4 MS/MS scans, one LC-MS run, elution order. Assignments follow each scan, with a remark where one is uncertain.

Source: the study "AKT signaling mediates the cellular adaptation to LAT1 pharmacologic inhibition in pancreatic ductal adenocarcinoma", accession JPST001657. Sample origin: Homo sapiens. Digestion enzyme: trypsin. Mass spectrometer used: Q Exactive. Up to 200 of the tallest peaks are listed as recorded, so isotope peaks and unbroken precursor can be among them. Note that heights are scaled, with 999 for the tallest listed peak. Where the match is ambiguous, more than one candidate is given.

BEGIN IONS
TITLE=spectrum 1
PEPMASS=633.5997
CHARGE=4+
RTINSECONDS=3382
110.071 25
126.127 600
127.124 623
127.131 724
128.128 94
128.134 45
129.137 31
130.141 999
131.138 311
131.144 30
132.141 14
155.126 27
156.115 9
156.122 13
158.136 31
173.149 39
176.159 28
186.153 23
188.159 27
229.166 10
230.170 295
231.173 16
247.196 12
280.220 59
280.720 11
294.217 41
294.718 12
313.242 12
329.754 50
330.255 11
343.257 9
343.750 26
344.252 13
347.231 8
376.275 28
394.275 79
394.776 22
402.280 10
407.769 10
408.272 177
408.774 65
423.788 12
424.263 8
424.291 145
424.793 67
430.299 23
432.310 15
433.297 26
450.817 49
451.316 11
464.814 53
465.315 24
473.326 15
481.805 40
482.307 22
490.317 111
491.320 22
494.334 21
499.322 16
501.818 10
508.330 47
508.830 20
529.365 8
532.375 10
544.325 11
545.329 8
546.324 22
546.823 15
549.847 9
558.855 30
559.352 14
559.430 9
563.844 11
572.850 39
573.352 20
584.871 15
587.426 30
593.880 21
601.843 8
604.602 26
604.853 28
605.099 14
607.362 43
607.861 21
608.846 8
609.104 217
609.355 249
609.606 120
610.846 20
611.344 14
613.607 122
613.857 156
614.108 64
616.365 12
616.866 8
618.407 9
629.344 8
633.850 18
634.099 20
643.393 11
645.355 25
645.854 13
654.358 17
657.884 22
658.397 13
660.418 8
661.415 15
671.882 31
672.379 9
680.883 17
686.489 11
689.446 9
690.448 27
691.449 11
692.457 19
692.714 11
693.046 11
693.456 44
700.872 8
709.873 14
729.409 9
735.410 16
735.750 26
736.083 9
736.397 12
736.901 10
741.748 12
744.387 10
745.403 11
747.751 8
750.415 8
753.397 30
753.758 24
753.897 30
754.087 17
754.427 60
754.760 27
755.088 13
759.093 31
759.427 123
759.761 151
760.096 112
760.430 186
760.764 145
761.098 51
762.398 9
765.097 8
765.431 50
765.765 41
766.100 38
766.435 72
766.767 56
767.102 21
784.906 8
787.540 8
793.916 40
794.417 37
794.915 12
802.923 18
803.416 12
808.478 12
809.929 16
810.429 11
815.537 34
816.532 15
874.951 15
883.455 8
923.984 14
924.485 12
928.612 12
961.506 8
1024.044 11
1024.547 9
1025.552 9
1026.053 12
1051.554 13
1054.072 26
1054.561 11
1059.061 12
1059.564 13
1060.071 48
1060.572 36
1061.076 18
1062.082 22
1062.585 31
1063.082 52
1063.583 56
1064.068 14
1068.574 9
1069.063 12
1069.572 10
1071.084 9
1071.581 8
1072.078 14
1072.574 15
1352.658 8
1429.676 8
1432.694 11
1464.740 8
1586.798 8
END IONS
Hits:
* (tmt)-K(tmt)VELSES(ph)EEDK(tmt)GGK(tmt), 0.95
Fragment ions:
mz,ion
126.127,tag reporter
127.124,tag reporter
127.131,tag reporter
128.128,tag reporter
128.134,tag reporter
129.137,tag reporter
130.141,tag reporter
131.138,tag reporter
131.144,tag reporter
132.141,tag reporter M+1
230.170,tag ion
231.173,tag ion M+1
294.217,b1++
294.718,b1++ M+1
343.750,b2++
344.252,b2++ M+1
376.275,y1
408.272,b3++
408.774,b3++ M+1
424.291,y4++
424.793,y4++ M+1
433.297,y2
464.814,b4++
465.315,b4++ M+1
481.805,y5++
482.307,y5++ M+1
490.317,y3
491.320,y3 M+1
499.322,b5-H2O++
508.330,b5++
508.830,b5++ M+1
546.324,y6++
546.823,y6++ M+1
559.430,a1
563.844,b6-H2O++
572.850,b6++
573.352,b6++ M+1
587.426,b1
601.843,y7-H2O++
607.362,b7-H3PO4++
607.861,b7-H3PO4++ M+1
609.104,p-H3PO4++++
609.355,p-H3PO4++++ M+1
609.606,p-H3PO4++++ M+2
610.846,y7++
611.344,y7++ M+1
629.344,p-NH3++++
645.355,y8-H3PO4++
645.854,y8-H3PO4++ M+1
671.882,b8-H3PO4++
672.379,b8-H3PO4++ M+1
686.489,b2
709.873,y9-H3PO4++
736.397,b9-H3PO4++
736.901,b9-H3PO4++ M+1
753.397,y10-H3PO4++
753.897,y10-H3PO4++ M+1
787.540,a3
793.916,b10-H3PO4++
794.417,b10-H3PO4++ M+1
794.915,b10-H3PO4++ M+2
809.929,y11-H3PO4++
810.429,y11-H3PO4++ M+1
815.537,b3
923.984,y13-H3PO4++
924.485,y13-H3PO4++ M+1
928.612,b4

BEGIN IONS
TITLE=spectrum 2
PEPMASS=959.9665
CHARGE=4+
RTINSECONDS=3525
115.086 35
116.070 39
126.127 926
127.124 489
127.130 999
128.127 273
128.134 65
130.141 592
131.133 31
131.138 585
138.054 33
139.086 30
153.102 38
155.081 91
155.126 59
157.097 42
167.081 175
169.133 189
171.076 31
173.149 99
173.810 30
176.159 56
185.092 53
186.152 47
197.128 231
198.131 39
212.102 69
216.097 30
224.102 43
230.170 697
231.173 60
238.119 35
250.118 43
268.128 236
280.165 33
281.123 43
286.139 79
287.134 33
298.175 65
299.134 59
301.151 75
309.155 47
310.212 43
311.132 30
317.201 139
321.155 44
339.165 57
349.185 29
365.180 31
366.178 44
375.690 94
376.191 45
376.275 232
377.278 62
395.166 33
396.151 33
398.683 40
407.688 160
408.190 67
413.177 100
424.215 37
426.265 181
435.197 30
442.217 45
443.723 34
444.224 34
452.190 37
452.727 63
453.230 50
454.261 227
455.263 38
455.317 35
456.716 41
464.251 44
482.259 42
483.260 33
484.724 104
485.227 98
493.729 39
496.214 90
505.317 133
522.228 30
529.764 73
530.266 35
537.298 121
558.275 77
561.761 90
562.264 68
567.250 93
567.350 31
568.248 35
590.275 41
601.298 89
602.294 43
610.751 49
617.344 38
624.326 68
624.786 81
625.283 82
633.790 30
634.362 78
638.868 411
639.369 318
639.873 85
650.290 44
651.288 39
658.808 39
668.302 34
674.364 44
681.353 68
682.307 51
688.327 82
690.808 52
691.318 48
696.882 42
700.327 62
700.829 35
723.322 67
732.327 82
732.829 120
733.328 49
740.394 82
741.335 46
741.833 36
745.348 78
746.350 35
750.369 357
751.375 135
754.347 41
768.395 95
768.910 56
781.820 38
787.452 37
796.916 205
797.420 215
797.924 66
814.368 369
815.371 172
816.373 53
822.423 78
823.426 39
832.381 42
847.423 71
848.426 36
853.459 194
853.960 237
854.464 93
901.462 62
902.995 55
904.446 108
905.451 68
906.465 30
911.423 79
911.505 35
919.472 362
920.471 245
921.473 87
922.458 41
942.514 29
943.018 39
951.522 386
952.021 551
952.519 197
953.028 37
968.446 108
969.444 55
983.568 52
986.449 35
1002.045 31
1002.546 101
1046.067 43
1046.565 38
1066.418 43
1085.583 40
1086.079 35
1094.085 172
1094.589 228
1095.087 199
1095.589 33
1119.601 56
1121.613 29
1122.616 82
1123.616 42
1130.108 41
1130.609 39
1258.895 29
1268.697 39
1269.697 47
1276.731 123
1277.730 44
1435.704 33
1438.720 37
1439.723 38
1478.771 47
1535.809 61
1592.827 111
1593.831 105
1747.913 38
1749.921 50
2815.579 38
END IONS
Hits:
* (tmt)-SHM(ox)SGS(ph)PGPGGSNTAPSTPVIGGSDK(tmt)PGMEEK(tmt), 0.99
Fragment ions:
mz,ion
126.127,tag reporter
127.124,tag reporter
127.130,tag reporter
128.127,tag reporter
128.134,tag reporter
130.141,tag reporter
131.133,tag reporter
131.138,tag reporter
155.081,PG internal
157.097,PS-CO internal
167.081,PS-H2O internal
169.133,PV-CO internal
185.092,PS internal
197.128,PV internal
198.131,PV internal M+1
212.102,GPG internal
216.097,NT internal
230.170,tag ion
231.173,tag ion M+1
268.128,PST-H2O internal
280.165,TPV-H2O internal
286.139,PST internal
287.134,NTA internal
298.175,TPV internal
299.134,PGGS internal
301.151,b3++
309.155,PGPG internal
310.212,PVI internal
317.201,b1
366.178,PGPGG internal
376.275,y1
377.278,y1 M+1
407.688,b6-H3PO4++
408.190,b6-H3PO4++ M+1
413.177,PGGSN internal
426.265,a2
454.261,b2
455.263,b2 M+1
455.317,K(tmt)P internal
482.259,PSTPV internal
484.724,b8-H3PO4++
485.227,b8-H3PO4++ M+1
505.317,y2
537.298,b3-CH4SO
561.761,b10-H3PO4++
562.264,b10-H3PO4++ M+1
590.275,b11-H3PO4++
601.298,b3
610.751,b10++
617.344,GSDK(tmt) internal
624.326,b4-CH4SO
633.790,b12-H3PO4++
634.362,y3
638.868,y7++
639.369,y7++ M+1
639.873,y7++ M+2
681.353,b5-CH4SO
688.327,b4
690.808,b13-H3PO4++
741.335,b14-H3PO4++
741.833,b14-H3PO4++ M+1
745.348,b5
746.350,b5 M+1
796.916,y11++
797.420,y11++ M+1
797.924,y11++ M+2
814.368,b6-H3PO4
815.371,b6-H3PO4 M+1
816.373,b6-H3PO4 M+2
822.423,y5
823.426,y5 M+1
853.459,y12++
853.960,y12++ M+1
854.464,y12++ M+2
901.462,y6-H2O
902.995,y13++
911.423,b7-H3PO4
919.472,y6
920.471,y6 M+1
921.473,y6 M+2
942.514,y14-H2O++
943.018,y14-NH3++
951.522,y14++
952.021,y14++ M+1
952.519,y14++ M+2
953.028,y14++ M+3
968.446,b8-H3PO4
969.444,b8-H3PO4 M+1
1002.045,y15++
1066.418,b8
1085.583,y17-NH3++
1086.079,y17-NH3++ M+1
1094.085,y17++
1094.589,y17++ M+1
1095.087,y17++ M+2
1095.589,y17++ M+3
1276.731,y7
1277.730,y7 M+1
1535.809,y10
1592.827,y11
1593.831,y11 M+1

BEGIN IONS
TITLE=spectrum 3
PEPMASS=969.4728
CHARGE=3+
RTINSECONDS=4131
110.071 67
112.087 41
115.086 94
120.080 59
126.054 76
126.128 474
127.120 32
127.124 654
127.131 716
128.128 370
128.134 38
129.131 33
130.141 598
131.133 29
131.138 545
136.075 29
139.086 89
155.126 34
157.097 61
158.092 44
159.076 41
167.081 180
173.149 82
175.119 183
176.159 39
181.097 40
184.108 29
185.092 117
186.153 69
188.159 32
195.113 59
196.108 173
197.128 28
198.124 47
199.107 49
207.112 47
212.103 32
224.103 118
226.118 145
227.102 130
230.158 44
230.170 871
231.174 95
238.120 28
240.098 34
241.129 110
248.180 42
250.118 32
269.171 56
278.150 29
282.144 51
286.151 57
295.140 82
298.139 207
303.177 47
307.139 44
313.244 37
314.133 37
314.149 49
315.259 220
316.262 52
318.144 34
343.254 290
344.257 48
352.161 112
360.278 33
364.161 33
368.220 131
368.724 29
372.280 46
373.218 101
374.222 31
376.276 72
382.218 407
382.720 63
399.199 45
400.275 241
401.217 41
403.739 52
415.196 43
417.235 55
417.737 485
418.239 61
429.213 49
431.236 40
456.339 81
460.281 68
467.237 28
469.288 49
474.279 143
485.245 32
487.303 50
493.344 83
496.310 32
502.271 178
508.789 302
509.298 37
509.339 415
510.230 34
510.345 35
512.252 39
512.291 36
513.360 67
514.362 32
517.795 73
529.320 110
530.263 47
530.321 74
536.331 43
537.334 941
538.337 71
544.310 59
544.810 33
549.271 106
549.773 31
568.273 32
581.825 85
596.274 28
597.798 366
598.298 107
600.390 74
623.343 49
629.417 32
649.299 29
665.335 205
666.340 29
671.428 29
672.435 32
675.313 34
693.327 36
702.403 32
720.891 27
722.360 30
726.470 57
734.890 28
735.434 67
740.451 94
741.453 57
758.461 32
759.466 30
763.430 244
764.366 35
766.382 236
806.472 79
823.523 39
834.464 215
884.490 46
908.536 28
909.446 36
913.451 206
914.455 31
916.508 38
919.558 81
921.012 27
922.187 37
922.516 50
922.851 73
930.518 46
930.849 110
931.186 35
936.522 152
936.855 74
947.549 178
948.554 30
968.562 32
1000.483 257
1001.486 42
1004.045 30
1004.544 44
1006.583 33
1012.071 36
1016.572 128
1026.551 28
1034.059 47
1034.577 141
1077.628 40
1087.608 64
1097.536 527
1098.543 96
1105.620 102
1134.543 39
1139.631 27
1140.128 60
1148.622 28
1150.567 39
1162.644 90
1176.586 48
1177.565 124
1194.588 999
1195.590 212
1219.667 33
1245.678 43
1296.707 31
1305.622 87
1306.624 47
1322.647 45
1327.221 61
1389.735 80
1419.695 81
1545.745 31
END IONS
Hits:
* (tmt)-LGHPEALSAGT(ph)GSPQPPSFTYAQQR, 0.60
* (tmt)-LGHPEALSAGTGS(ph)PQPPSFTYAQQR, 0.35
Localization is not certain.
Fragment ions (best match):
mz,ion
110.071,immonium H
112.087,immonium R-NH3
120.080,immonium F
126.128,tag reporter
127.120,tag reporter
127.124,tag reporter
127.131,tag reporter
128.128,tag reporter
128.134,tag reporter
129.131,tag reporter
130.141,tag reporter
131.133,tag reporter
131.138,tag reporter
136.075,immonium Y
157.097,SP-CO internal
158.092,y1-NH3
159.076,SA internal
167.081,SP-H2O internal
175.119,y1
185.092,SP internal
195.113,PP internal
198.124,PQ-CO internal
199.107,PE-CO internal
226.118,PQ internal
227.102,PE internal
230.170,tag ion
231.174,tag ion M+1
269.171,b3++
282.144,PPS internal
286.151,y2-NH3
298.139,PEA internal
303.177,y2
315.259,a1
316.262,a1 M+1
343.254,b1
344.257,b1 M+1
364.161,HPE internal
372.280,a2
382.218,b5++
382.720,b5++ M+1
400.275,b2
417.737,b6++
418.239,b6++ M+1
429.213,PPSF internal
431.236,y3
474.279,b7++
485.245,y4-NH3
502.271,y4
508.789,b8-H2O++
509.339,a3
510.345,a3 M+1
517.795,b8++
530.263,PPSFT internal
537.334,b3
538.337,b3 M+1
544.310,b9-H2O++
544.810,b9-H2O++ M+1
549.271,y9++
549.773,y9++ M+1
581.825,b10++
596.274,PSFTY internal
597.798,y10++
598.298,y10++ M+1
623.343,b11-H3PO4++
665.335,y5
666.340,y5 M+1
693.327,PPSFTY internal
735.434,a5
763.430,b5
766.382,y6
806.472,a6
834.464,b6
913.451,y7
914.455,y7 M+1
919.558,a7
947.549,b7
948.554,b7 M+1
1000.483,y8
1001.486,y8 M+1
1006.583,a8
1016.572,b8-H2O
1034.577,b8
1077.628,a9
1087.608,b9-H2O
1097.536,y9
1098.543,y9 M+1
1105.620,b9
1162.644,b10
1176.586,y10-H2O
1177.565,y10-NH3
1194.588,y10
1195.590,y10 M+1
1245.678,b11-H3PO4
1305.622,y11-NH3
1306.624,y11-NH3 M+1
1322.647,y11
1389.735,b13-H3PO4
1419.695,y12
1545.745,y14-H2O

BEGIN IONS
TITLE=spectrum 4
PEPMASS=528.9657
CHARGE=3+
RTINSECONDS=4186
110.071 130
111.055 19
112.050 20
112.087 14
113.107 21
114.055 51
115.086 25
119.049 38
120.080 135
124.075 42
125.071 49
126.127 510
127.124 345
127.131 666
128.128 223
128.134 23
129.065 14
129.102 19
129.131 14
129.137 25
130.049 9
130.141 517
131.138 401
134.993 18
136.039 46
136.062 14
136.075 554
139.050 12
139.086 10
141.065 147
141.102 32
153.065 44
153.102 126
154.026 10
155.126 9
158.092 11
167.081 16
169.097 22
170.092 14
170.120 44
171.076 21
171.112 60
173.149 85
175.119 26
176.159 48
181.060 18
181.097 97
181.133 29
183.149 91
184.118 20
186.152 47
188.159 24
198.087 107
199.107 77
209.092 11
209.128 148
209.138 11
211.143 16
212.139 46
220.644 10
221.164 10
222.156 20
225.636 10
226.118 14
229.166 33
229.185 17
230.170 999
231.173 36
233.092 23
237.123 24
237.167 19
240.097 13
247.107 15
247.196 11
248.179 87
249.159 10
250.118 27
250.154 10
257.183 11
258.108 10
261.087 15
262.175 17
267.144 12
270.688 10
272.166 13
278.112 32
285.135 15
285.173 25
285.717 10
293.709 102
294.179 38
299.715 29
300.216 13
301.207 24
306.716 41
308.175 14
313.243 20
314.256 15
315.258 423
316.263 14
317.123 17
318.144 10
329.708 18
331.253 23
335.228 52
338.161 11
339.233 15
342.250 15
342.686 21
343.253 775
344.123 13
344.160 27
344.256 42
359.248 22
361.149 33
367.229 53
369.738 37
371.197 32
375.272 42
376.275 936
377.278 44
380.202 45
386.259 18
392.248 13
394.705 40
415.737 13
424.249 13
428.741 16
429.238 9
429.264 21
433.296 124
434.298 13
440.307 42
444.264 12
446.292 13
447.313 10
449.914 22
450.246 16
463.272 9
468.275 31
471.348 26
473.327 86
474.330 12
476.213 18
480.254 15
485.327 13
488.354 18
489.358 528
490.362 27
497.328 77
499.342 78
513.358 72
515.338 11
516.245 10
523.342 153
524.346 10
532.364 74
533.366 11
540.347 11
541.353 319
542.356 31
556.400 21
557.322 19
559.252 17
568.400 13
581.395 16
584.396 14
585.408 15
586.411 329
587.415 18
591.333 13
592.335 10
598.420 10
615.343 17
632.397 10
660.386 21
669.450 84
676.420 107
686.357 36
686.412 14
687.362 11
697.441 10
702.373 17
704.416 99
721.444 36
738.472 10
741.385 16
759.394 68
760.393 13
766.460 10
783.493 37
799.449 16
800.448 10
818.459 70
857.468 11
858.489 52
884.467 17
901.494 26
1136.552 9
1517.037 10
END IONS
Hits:
* (tmt)-IPTYNT(ph)PLK(tmt), 0.99
Fragment ions:
mz,ion
126.127,tag reporter
127.124,tag reporter
127.131,tag reporter
128.128,tag reporter
128.134,tag reporter
129.131,tag reporter
129.137,tag reporter
130.141,tag reporter
131.138,tag reporter
136.075,immonium Y
171.112,PT-CO internal
181.097,PT-H2O internal
183.149,PL-CO internal
199.107,PT internal
211.143,PL internal
230.170,tag ion
231.173,tag ion M+1
250.118,YN-CO internal
278.112,YN internal
293.709,y3++
315.258,a1
316.263,a1 M+1
335.228,y4-H3PO4++
343.253,b1
344.256,b1 M+1
359.248,y1-NH3
376.275,y1
377.278,y1 M+1
392.248,y5-H3PO4++
440.307,b2
471.348,y2-H2O
476.213,PTYN internal
489.358,y2
490.362,y2 M+1
513.358,a3
523.342,b3-H2O
524.346,b3-H2O M+1
541.353,b3
542.356,b3 M+1
568.400,y3-H2O
586.411,y3
587.415,y3 M+1
669.450,y4-H3PO4
676.420,a4
686.412,b4-H2O
704.416,b4
783.493,y5-H3PO4
818.459,b5
901.494,b6-H3PO4